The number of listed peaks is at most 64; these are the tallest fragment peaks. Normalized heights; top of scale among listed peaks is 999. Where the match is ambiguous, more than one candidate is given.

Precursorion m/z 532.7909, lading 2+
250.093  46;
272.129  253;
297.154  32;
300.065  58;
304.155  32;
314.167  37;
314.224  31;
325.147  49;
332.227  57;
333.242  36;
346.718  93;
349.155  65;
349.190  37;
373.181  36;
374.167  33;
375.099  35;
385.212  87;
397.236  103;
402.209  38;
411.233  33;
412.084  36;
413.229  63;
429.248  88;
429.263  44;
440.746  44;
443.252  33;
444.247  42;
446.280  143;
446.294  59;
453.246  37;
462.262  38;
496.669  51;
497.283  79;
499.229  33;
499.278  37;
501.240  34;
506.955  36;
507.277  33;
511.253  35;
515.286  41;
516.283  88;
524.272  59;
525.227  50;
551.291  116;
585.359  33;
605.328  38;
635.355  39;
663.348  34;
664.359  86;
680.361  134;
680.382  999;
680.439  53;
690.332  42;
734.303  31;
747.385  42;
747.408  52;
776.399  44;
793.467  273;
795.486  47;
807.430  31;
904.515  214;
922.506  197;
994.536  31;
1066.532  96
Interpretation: AAEIFSNK[Carbamidomethyl]K
Match confidence: 70%
Neutral mass: 1063.567 Da
Explained peaks: 332.227: y_2; 446.280: y_3; 680.382: y_5; 793.467: y_6; 397.236: y_6++; 922.506: y_7; 497.283: y_8++; 272.129: b_3; 385.212: b_4; 314.224: y_2-H2O; 429.248: y_3-NH3; 516.283: y_4-NH3; 663.348: y_5-NH3; 904.515: y_7-H2O; 453.246: y_7-NH3++; 524.272: precursor-NH3++; 349.155: internal-FSN

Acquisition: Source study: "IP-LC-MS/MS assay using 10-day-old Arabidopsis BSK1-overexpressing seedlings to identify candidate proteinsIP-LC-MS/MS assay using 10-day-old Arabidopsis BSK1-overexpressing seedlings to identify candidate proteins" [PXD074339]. The biological material was derived from Arabidopsis thaliana. Sample details: material: seedlings; time: 10 days; extract: anti-GFP immunoprecipitation. The proteins underwent trypsin digestion. Data were collected with CID fragmentation on timsTOF Pro.